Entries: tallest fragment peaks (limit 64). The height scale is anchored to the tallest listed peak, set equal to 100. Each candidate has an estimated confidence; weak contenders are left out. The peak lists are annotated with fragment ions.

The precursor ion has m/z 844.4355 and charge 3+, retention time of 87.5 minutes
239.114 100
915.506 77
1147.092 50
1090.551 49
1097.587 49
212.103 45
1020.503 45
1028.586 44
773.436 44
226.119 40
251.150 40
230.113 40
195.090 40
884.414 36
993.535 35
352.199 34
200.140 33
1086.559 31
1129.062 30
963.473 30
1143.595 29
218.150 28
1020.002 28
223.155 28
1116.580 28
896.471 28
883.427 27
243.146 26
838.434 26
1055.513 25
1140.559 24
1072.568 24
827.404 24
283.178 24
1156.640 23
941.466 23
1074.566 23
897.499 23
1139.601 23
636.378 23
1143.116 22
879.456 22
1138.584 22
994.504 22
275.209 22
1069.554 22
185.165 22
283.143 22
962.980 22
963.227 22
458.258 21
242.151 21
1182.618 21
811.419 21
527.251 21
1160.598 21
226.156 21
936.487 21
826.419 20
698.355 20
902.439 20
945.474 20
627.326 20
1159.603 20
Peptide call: no reliable match
Measured neutral mass: 2530.285 Da

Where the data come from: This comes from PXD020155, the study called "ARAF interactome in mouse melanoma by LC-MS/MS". This sample is of Mus musculus origin. Experimental condition: strain: NRAS-mutated mouse melanoma cells; material: cultured melanoma cells; medium: HAM F-12 with 10% fetal bovine serum; extract: anti-ARAF immunoprecipitation, on-bead tryptic digest. The peptides come from proteins digested with trypsin. The instrument in this experiment was Q Exactive HF-X; ions were fragmented by HCD.